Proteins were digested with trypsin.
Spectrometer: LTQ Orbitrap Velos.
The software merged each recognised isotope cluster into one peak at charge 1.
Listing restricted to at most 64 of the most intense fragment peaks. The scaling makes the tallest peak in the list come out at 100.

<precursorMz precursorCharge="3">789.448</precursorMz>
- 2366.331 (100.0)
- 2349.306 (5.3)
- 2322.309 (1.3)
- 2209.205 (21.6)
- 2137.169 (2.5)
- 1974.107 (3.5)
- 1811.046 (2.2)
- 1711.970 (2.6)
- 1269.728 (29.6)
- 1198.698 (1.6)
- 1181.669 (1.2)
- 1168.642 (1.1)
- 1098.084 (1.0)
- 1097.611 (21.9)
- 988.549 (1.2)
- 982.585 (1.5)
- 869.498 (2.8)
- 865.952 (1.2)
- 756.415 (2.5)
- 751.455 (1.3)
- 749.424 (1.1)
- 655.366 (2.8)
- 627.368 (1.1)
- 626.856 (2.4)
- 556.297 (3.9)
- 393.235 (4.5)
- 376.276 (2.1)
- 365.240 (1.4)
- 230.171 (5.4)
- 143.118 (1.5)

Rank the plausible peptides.
[TMT6plex]-YYVTIIDAPGHRDFIK[TMT6plex] (confident)

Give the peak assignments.
230.171 is cleaved tag | 365.240 is a1 | 376.276 is y1 | 393.235 is b1 | 556.297 is b2 | 626.856 is y9-NH3^2 | 627.368 is a3 | 655.366 is b3 | 749.424 is y11^2 | 751.455 is y4 | 756.415 is b4 | 865.952 is b13^2 | 869.498 is b5 | 982.585 is b6 | 1097.611 is b7 | 1168.642 is b8 | 1181.669 is y8-NH3 | 1198.698 is y8 | 1269.728 is y9 | 1711.970 is y13 | 1811.046 is y14 | 1974.107 is y15 | 2366.331 is prec

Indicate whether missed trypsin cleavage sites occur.
Yes, 1: after R12.